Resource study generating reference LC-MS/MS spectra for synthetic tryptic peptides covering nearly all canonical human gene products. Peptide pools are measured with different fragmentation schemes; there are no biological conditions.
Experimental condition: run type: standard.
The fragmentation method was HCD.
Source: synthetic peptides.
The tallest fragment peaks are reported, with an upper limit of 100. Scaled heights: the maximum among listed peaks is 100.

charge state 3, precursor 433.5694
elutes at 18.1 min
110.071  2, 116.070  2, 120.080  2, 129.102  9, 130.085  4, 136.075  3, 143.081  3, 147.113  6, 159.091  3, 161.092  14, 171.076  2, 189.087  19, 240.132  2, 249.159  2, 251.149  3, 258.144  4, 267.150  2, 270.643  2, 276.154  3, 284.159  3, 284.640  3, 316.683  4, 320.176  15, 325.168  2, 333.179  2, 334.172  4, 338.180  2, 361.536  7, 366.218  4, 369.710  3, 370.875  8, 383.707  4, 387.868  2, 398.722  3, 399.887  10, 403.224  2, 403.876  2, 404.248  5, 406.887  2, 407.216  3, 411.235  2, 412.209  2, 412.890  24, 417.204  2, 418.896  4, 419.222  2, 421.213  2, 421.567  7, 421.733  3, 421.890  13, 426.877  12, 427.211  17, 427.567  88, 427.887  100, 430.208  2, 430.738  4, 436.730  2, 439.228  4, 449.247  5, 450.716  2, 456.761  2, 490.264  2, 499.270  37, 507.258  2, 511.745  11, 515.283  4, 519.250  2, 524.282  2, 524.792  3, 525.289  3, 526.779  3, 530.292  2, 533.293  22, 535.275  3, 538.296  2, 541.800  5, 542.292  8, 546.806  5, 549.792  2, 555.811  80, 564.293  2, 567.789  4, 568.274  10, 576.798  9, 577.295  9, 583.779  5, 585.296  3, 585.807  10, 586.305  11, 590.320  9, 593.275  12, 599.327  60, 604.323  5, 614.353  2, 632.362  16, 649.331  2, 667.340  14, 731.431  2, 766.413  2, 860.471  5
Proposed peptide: TSLHEVVEKEK
Certainty: firm
Lower-ranked matches: -
Modified residues: none | Elemental formula: C56H95N15O20 | Monoisotopic mass: 1297.6878 Da | Precursor mass error: -1.1 ppm | Explained intensity: 71% | Backbone bonds with an ion: 10 of 10 | Observed mass: 1297.686 Da
Interpreted peaks:
110.071: imm H
129.102: y_1-H2O
130.085: y_1-NH3
147.113: y_1
161.092: a_2
171.076: b_2-H2O
189.087: b_2
251.149: int. LH
258.144: y_2-H2O
267.150: y_4 2+
276.154: y_2
284.159: b_3-H2O
284.640: b_5 2+
316.683: y_5 2+
325.168: b_6-H2O 2+
333.179: y_8 3+
334.172: b_6 2+
338.180: int. SLH
366.218: y_6 2+
370.875: y_9 3+
383.707: b_7 2+
399.887: y_10 3+
404.248: y_3
411.235: a_4
421.213: b_4-H2O
421.733: y_7-H2O 2+
427.567: p-H2O 3+
427.887: p-NH3 3+
430.738: y_7 2+
439.228: b_4
490.264: y_8-H2O 2+
499.270: y_8 2+
515.283: y_4-H2O
533.293: y_4
546.806: y_9-H2O 2+
555.811: y_9 2+
567.789: b_10-H2O 2+
568.274: b_5
576.798: b_10 2+
577.295: b_10 2+ isotope
590.320: y_10-H2O 2+
599.327: y_10 2+
614.353: y_5-H2O
632.362: y_5
649.331: b_6-H2O
667.340: b_6
731.431: y_6
766.413: b_7
860.471: y_7